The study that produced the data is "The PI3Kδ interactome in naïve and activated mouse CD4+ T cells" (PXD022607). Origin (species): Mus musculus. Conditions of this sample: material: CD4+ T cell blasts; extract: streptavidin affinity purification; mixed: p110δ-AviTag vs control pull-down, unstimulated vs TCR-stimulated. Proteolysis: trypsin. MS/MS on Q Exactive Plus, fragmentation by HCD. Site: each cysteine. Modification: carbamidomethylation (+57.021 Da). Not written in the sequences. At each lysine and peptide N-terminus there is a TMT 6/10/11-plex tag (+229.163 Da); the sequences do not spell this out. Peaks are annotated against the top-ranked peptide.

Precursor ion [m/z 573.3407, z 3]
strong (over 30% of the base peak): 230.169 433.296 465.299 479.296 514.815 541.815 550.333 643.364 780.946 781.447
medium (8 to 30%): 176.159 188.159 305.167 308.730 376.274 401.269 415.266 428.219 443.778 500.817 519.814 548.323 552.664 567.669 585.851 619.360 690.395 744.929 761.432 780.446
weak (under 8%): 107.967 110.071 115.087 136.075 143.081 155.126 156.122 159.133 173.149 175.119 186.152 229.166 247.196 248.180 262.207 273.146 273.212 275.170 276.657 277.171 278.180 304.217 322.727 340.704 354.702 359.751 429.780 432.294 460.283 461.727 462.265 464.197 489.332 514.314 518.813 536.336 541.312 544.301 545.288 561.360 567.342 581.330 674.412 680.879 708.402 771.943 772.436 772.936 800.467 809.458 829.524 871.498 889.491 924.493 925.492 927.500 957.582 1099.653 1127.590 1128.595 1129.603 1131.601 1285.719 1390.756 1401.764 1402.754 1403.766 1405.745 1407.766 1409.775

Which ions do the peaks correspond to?
y1 376.27
y2 433.30
y3 548.32
y4 619.36
y5 690.40
y6 761.43
y8 889.49
b2^2 322.73
b4 829.52
b4^2 415.27
b5^2 443.78
b6 957.58
b6^2 479.30
b7^2 514.82
b8 1099.65
b8^2 550.33
b9^2 585.85
b10 1285.72
b10^2 643.36
b8-NH3^2 541.82
precursor-H2O^3 567.34
precursor-NH3^3 567.67
internal AA-CO 115.09
internal AA 143.08
tag ion 230.17

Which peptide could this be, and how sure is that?
GKGQGAAAADGK
How sure: confident, 99%
Runners-up: none found

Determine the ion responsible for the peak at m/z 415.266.
Ion: b4^2. m/z: 415.266. Corresponds to the first 4 residues (GKGQ), charge 2+.